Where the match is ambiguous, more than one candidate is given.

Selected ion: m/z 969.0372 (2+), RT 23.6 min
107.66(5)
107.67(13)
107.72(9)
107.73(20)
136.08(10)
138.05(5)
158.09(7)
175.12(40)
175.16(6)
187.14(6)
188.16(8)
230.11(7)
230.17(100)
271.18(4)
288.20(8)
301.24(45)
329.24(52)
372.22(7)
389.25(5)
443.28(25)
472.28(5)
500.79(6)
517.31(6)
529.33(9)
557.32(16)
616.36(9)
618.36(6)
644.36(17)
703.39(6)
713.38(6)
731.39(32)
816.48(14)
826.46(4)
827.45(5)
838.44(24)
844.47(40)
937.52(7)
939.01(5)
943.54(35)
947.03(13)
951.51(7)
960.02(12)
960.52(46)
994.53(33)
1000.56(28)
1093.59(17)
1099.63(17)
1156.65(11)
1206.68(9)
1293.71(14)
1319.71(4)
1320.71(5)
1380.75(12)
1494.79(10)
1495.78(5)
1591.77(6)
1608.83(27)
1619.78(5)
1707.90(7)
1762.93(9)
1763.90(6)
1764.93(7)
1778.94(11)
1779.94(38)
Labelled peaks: {"136.08": "imm. Y", "158.09": "y1-NH3", "175.12": "y1", "230.11": "int. TQ", "230.17": "cleaved tag", "271.18": "y2-NH3", "288.20": "y2", "301.24": "a1", "329.24": "b1", "372.22": "y3-NH3", "389.25": "y3", "443.28": "b2", "517.31": "y4", "529.33": "a3", "557.32": "b3", "616.36": "a4", "618.36": "y5", "644.36": "b4", "703.39": "a5", "713.38": "b5-H2O", "731.39": "b5", "816.48": "a6", "826.46": "b6-H2O", "827.45": "b6-NH3", "838.44": "y7", "844.47": "b6", "937.52": "y8", "943.54": "b7", "960.02": "prec-H2O++", "960.52": "prec-NH3++", "994.53": "y9", "1000.56": "b8", "1093.59": "y10", "1099.63": "b9", "1156.65": "b10", "1206.68": "y11", "1293.71": "y12", "1319.71": "b11", "1320.71": "b11 iso1", "1380.75": "y13", "1494.79": "y14", "1608.83": "y15"}
Candidate: (+229.16)-VNNSSLVGVGYTQTLR
Conf.: near certain, 99%
Elemental formula: C81[13C]4H142N23[15N]O27; Error: +0.9 ppm; Intensity explained: 80%; Organism: Gallus gallus; Observed mass: 1936.060 Da; Residues whose order the peaks leave open: none

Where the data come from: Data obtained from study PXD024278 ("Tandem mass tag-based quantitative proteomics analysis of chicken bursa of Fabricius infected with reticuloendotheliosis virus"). The analysed material came from Gallus gallus. The sample: strain: specific-pathogen-free chicken; material: bursa of Fabricius; fraction: 5. Protease used: trypsin. Precursors were fragmented using HCD; instrument: Q Exactive Plus.